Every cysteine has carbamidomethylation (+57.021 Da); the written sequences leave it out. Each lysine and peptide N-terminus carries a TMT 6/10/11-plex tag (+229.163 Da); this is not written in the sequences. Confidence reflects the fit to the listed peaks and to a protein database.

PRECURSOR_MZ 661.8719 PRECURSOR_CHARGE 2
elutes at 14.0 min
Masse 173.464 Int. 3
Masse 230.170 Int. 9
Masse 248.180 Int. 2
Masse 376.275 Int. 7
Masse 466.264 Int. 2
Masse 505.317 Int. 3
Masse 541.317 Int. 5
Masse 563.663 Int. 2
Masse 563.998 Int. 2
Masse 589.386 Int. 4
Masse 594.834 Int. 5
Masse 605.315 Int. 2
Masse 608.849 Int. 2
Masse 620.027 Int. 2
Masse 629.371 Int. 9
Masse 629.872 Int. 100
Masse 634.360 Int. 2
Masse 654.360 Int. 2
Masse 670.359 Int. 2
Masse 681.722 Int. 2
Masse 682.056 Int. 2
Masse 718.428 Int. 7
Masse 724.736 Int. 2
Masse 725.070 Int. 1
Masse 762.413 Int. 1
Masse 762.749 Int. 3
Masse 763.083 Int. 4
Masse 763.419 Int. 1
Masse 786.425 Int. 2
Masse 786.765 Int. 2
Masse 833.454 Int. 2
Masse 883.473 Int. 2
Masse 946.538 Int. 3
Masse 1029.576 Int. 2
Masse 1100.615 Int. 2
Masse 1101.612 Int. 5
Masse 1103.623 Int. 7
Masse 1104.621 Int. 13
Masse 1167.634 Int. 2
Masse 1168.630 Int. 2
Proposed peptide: M(ox)LDEGGVK
Conf.: strong, 90%
Next best: none found
Calculated mass: 1321.7317 Da
Mass error: -1.9 ppm
Intensity explained: 61%
Cleavages seen: 5 of 7
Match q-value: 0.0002
Organism: Chaetomium thermophilum
Order not fixed by the main ion series: G5-V7
Annotated peaks:
- 230.170: cleaved tag
- 376.275: y1
- 541.317: b3-64
- 589.386: y4
- 605.315: b3
- 629.872: precursor-64(2+)
- 670.359: b4-64
- 718.428: y5
- 833.454: y6
- 883.473: b7-64
- 946.538: y7

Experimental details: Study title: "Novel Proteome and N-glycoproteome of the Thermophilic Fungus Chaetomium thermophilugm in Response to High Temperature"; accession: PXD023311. Species sampled: Thermochaetoides thermophila. Conditions of this sample: strain: CGMCC 3.17990; material: mycelium; medium: CCM medium; time: 3 days growth; temperature: 30, 50 and 55 °C mixed in one TMT set; fraction: 9. Cleavage enzyme: trypsin. The peptide ions were fragmented by HCD; the mass spectrometer was Q Exactive Plus.